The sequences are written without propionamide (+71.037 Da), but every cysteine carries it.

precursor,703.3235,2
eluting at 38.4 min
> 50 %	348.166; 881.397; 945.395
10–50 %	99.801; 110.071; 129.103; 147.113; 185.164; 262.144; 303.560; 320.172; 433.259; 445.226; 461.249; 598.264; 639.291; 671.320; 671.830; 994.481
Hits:
  [Gln->pyro-Glu]-QVHIGQM[Oxidation]YSTDK (0.90)
PTMs: cyclisation to pyroglutamate on the N-terminus and oxidation on M7; Precursor error: -1.4 ppm; Species: Bos taurus; Measured neutral mass: 1404.632 Da
Peak annotations: 110.071 is H immonium; 129.103 is y(1)-H2O; 147.113 is y(1); 262.144 is y(2); 320.172 is a(3); 348.166 is b(3); 461.249 is b(4); 598.264 is y(10) 2+; 639.291 is y(11)-NH3 2+; 671.320 is precursor-CH4SO 2+; 881.397 is y(8)-CH4SO; 945.395 is y(8); 994.481 is y(9)-CH4SO

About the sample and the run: Sample source (organism): Bos taurus. Sample conditions: strain: German Holstein; material: kidney cortex and medulla; medium: total mixed ration, 15% crude protein. Protease: trypsin. MS used: Q Exactive HF.